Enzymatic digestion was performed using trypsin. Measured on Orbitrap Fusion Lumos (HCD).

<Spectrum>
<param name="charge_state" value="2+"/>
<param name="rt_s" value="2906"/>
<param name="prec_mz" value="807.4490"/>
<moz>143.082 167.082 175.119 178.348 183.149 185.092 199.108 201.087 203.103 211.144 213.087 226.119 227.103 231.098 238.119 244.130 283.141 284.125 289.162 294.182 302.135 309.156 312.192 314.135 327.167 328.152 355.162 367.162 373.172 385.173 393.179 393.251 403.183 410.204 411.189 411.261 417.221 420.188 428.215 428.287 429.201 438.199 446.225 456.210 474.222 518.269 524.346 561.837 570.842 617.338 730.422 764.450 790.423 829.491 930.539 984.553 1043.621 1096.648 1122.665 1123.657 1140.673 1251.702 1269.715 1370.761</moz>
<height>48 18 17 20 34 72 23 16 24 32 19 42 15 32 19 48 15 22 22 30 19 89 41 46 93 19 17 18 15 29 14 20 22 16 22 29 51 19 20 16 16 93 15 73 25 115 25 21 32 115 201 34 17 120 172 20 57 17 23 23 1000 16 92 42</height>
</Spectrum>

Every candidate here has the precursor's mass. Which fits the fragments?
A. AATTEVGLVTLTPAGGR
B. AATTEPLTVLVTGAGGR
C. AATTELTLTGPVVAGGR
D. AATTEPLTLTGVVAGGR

Choice B (AATTEPLTVLVTGAGGR).

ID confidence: 99%
Peak annotations:
143.08	b2
175.12	y1
183.15	int. PL-28
185.09	int. TT-18
199.11	int. EP-28
203.10	int. TT
211.14	int. PL
213.09	int. TE-18
226.12	b3-18
227.10	int. EP
231.10	int. TE
244.13	b3
289.16	y3
294.18	int. PLT-18
312.19	int. PLT
327.17	b4-18
328.15	int. TEP
403.18	int. ATTE
411.26	int. PLTV
417.22	y5
429.20	int. TTEP
446.23	a5
456.21	b5-18
474.22	b5
518.27	y6
524.35	int. PLTVL
561.84	y12-18(2+)
570.84	y12(2+)
617.34	y7
730.42	y8
829.49	y9
930.54	y10
1043.62	y11
1122.67	y12-18
1123.66	y12-17
1140.67	y12
1251.70	y13-18
1269.72	y13
1370.76	y14